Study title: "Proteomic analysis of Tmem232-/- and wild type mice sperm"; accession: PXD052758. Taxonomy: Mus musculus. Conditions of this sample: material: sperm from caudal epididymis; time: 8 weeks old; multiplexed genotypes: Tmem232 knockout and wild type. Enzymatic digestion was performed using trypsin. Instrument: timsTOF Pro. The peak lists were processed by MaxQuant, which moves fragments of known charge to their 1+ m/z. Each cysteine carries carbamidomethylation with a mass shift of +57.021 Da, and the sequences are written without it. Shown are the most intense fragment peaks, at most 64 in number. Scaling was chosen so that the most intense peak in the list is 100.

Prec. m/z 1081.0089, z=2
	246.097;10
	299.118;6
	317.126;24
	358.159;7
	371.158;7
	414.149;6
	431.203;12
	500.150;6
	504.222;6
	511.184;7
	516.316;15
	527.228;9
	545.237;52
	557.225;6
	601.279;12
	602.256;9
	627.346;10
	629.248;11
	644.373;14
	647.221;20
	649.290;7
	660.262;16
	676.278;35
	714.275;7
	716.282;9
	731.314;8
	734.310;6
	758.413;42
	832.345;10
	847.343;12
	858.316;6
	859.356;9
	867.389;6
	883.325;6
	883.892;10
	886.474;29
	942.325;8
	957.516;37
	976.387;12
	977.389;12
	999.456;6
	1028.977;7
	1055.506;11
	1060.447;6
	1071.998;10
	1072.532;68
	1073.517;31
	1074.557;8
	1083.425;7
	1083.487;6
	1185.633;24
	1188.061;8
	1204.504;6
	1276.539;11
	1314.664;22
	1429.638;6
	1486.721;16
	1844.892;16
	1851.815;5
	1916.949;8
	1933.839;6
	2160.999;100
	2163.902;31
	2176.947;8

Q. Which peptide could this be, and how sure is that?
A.
1) NMALDMGNEIDAQNQQIQK | 99%

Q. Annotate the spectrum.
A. 299.118 = b3-H2O | 317.126 = b3 | 358.159 = internal EID | 516.316 = y4 | 527.228 = b5-H2O | 545.237 = b5 | 627.346 = y5-NH3 | 644.373 = y5 | 676.278 = b6 | 716.282 = b7-NH3 | 758.413 = y6 | 847.343 = b8 | 886.474 = y7 | 957.516 = y8 | 976.387 = b9 | 977.389 = b9 13C | 1055.506 = y9-NH3 | 1071.998 = prec-H2O^2 | 1072.532 = y9 | 1185.633 = y10 | 1204.504 = b11 | 1314.664 = y11 | 1844.892 = y16 | 2160.999 = prec

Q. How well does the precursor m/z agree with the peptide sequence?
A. Calculated m/z: 1081.0043; error: +4.3 ppm.